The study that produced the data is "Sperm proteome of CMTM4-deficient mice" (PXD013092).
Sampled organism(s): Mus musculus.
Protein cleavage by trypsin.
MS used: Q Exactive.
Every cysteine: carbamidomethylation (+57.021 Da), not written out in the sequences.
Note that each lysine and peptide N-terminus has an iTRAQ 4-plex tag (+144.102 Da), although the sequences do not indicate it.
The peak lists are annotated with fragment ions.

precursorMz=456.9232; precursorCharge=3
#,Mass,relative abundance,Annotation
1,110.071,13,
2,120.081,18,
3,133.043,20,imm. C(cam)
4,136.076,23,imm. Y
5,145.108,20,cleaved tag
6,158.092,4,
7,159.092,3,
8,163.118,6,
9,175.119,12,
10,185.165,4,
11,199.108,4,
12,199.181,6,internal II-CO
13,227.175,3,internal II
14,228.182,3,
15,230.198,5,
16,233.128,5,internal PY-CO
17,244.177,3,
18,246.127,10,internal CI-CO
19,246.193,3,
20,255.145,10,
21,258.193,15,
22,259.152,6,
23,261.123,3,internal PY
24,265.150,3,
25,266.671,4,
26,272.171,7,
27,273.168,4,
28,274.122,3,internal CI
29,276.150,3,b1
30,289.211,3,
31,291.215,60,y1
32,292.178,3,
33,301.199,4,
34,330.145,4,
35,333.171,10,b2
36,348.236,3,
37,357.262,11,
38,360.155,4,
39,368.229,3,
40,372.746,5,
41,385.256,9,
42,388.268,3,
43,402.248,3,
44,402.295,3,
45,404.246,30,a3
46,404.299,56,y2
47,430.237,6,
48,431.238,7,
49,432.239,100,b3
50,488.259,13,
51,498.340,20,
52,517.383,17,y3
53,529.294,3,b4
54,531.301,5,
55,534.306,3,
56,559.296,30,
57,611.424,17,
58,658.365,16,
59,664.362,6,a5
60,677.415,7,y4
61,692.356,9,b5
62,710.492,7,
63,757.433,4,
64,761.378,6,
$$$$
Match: MGVPYCIIK
Assignment confidence: 99%
Not ruled out: none
Elemental formula: C57[13C]6H105N13[15N]2O14S2
Precursor mass error: -5.2 ppm
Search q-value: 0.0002